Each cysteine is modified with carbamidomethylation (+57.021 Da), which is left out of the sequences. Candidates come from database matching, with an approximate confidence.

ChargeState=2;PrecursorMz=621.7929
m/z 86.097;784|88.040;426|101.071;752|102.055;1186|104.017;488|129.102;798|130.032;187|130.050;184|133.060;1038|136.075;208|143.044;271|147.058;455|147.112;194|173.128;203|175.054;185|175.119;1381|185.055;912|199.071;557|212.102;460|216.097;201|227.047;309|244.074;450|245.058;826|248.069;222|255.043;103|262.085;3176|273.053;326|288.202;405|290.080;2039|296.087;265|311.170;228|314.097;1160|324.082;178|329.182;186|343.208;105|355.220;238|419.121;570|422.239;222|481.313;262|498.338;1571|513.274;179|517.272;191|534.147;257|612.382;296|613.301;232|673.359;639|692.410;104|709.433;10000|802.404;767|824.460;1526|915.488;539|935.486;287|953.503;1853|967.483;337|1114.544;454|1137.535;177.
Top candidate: no confident match
Observed mass: 1241.571 Da

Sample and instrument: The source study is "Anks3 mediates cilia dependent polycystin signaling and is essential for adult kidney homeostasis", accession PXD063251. This sample is of Mus musculus origin. The sample: strain: Pkd1 flox/flox; Pax8rtTA; TetOCre; material: primary kidney cell culture; extract: anti-Anks3 immunoprecipitate, 75 kDa gel band. Digestion of the proteins employed trypsin. Spectra from Q Exactive Plus.